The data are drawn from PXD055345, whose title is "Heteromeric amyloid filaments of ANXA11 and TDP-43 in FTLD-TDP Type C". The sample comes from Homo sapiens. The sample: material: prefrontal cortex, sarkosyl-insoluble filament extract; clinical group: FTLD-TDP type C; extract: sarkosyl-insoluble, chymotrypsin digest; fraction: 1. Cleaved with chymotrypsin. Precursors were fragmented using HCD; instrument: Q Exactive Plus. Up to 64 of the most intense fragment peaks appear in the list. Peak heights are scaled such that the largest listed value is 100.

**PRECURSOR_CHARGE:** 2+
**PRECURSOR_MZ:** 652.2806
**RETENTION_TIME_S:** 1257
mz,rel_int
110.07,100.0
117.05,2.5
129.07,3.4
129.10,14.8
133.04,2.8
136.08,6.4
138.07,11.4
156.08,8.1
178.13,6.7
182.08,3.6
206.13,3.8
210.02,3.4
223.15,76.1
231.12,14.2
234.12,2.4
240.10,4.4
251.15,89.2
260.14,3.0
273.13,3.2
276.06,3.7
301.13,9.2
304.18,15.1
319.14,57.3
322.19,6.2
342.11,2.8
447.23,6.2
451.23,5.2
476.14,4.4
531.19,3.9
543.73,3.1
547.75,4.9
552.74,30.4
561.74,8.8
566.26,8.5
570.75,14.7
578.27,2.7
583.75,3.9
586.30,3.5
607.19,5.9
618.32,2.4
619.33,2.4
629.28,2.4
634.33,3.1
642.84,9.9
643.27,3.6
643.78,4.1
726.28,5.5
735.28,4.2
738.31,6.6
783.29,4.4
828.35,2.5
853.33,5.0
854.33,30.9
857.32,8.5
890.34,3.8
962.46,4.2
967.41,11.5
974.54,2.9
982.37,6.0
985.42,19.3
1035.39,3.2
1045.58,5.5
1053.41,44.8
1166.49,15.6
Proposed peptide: HLAEDC[Carbamidomethyl]MKHY, 0.99
Modified residues: carbamidomethylation on C6 | Calculated mass: 1302.5485 Da | Precursor mass error: -1.4 ppm | Bonds covered: 9 of 9 | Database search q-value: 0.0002 | Species: Homo sapiens | Neutral mass: 1302.547 Da | Order not fixed by the main ion series: none
Assigned peaks:
110.07 → immonium H
251.15 → b2
223.15 → a2
319.14 → y2
1053.41 → y8
552.74 → b9-H2O²⁺
985.42 → b8
1166.49 → y9
304.18 → b3-H2O
967.41 → b8-H2O
301.13 → y2-H2O
561.74 → b9²⁺
857.32 → b7
566.26 → b5
738.31 → y5
136.08 → immonium Y
322.19 → b3
447.23 → y3
982.37 → y7
726.28 → b6
451.23 → b4
853.33 → y6
476.14 → internal-AEDC[Carbamidomethyl]
583.75 → y9²⁺
276.06 → internal-DC[Carbamidomethyl]
643.27 → prec-H2O²⁺
182.08 → y1
1035.39 → y8-H2O
260.14 → internal-MK
133.04 → immonium C(cam)
578.27 → y4